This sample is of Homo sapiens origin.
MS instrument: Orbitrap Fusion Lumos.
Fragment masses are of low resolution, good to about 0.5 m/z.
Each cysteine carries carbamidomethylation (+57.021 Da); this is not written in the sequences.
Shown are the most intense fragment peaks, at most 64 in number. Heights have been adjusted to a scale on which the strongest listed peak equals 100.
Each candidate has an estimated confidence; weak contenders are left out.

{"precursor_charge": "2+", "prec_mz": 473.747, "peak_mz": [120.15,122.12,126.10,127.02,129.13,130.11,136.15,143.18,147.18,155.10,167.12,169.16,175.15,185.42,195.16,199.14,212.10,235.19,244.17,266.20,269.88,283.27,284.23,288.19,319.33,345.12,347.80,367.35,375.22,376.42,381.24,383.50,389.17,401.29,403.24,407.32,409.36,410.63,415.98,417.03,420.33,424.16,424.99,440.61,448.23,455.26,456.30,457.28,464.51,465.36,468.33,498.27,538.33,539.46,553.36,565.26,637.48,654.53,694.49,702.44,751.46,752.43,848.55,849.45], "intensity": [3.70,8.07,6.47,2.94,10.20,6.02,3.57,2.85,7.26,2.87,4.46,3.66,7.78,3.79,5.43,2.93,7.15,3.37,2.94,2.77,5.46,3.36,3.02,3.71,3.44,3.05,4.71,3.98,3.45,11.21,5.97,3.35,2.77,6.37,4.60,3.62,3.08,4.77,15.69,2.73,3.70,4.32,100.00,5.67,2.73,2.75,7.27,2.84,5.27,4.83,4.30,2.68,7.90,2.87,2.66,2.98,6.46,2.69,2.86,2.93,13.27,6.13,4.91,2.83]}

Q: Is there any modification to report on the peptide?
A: Yes, it carries phosphorylation on T1.

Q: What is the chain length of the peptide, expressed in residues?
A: It contains 8 residues.

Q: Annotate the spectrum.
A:
- y(1) +R, 175.15
- y(2) +I, 288.19
- y(3) +I, 401.29
- y(4) +H, 538.33
- y(5) +V, 637.48
- y(6) +G, 694.49
- b(2)-H3PO4, 155.10
- b(2)-H2O, 235.19
- b(3)-H3PO4, 212.10
- b(5)-H3PO4, 448.23
- p-H3PO4 2+, 424.99
- y(4) M+1, 539.46

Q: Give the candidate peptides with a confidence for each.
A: T(+79.97)AGVHIIR [99%]